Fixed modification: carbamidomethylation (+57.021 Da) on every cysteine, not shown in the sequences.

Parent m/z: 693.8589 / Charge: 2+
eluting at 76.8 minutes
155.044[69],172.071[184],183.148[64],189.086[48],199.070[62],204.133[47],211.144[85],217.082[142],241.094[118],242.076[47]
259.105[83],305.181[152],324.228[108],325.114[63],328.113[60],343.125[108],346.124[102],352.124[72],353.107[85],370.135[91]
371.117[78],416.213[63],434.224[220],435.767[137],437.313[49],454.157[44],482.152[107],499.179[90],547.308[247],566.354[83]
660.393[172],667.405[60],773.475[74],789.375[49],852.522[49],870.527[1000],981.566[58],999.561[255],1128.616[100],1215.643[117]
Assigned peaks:
- y2 +GK, 204.133
- y3 +T, 305.181
- y4 +E, 434.224
- y5 +I, 547.308
- y6 +I, 660.393
- y7 +I, 773.475
- y8 +P, 870.527
- y8^2+, 435.767
- y9 +E, 999.561
- y10 +E, 1128.616
- y11 +S, 1215.643
- b2 +GN, 172.071
- b3 +S, 259.105
- y4-H2O, 416.213
- y8-H2O, 852.522
- y9-H2O, 981.566
- b2-NH3, 155.044
- b3-H2O, 241.094
- b3-NH3, 242.076
- b4-H2O, 370.135
- b4-NH3, 371.117
- b5-H2O, 499.179
- int(PI-CO), 183.148
- int(SE-CO), 189.086
- int(SE-H2O), 199.070
- int(PI), 211.144
- int(SE), 217.082
- int(PII), 324.228
- int(SEE-H2O), 328.113
- int(SEE), 346.124
- int(PIII), 437.313
- int(PIIIE), 566.354
- int(PIIIET), 667.405
Interpretation: GNSEEPIIIETGK (almost certain)
Formula: C59H99N15O23
Mass error: -0.4 ppm
Bonds covered: 10 of 12
Protein match: Polyribonucleotide nucleotidyltransferase (pnp, O66593)
Order not shown by the fragments: G1-N2, G12-K13

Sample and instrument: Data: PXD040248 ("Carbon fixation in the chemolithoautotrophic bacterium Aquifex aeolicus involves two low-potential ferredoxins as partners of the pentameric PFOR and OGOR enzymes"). Sample: Aquifex aeolicus. Proteolysis was carried out with trypsin. Fragmentation: HCD; instrument: Q Exactive.